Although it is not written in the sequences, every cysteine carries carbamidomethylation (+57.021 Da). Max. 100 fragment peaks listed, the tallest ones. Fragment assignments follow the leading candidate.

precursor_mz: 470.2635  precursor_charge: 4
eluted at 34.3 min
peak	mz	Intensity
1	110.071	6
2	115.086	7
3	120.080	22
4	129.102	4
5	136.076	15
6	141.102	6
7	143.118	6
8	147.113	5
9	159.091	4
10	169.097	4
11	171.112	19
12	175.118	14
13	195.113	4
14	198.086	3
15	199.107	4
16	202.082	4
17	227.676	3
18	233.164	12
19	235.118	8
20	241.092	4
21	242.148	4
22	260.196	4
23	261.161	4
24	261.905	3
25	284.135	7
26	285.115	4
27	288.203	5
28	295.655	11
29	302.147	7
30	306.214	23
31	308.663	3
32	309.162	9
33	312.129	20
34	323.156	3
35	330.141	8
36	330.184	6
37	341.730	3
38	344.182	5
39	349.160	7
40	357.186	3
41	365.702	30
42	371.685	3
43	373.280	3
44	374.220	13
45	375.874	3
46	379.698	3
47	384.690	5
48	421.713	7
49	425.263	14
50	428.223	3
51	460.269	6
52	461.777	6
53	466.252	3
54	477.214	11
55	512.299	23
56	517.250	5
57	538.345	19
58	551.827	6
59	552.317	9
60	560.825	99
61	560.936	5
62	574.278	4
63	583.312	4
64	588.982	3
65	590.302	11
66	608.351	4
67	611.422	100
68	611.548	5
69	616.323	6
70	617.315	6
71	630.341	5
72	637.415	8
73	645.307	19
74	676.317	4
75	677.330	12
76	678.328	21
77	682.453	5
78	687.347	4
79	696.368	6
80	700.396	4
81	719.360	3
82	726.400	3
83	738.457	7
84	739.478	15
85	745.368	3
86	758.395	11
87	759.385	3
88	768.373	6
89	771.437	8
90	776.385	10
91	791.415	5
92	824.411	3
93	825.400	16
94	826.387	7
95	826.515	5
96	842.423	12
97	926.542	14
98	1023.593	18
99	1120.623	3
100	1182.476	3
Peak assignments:
- 110.071: imm H
- 143.118: a2
- 171.112: b2
- 175.118: y1
- 242.148: b3
- 261.161: y4-NH3^2
- 288.203: y2
- 295.655: b6^2
- 344.182: b7^2
- 349.160: internal PHN
- 374.220: y10^3
- 379.698: b8^2
- 425.263: y3
- 428.223: b9^2
- 512.299: y9^2
- 517.250: internal PHNPA
- 538.345: y4
- 551.827: y10-H2O^2
- 552.317: y10-NH3^2
- 560.825: y10^2
- 588.982: y17^3
- 590.302: b6
- 637.415: y5
- 687.347: b7
- 738.457: y6
- 758.395: b8
- 926.542: y8
- 1023.593: y9
Sequence: LGAPHNPAPPTSTVIHIR (prob. 0.99)
Elemental formula: C84H136N26O23
Calculated monoisotopic mass: 1877.0272 Da
Bonds covered: 14 of 17
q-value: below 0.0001
Source protein: Interferon-induced transmembrane protein 3 (IFITM3, Q01628)
Location: 32-49
Species: Homo sapiens
Neutral mass: 1877.025 Da

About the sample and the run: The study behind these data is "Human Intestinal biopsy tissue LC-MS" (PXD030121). The biological source of the sample is Homo sapiens. The sample: material: colon biopsy tissue; clinical group: severe ulcerative colitis; treatment: none (no infliximab history). Digestion enzyme: trypsin. MS instrument: Orbitrap Exploris 480 | fragmentation: HCD.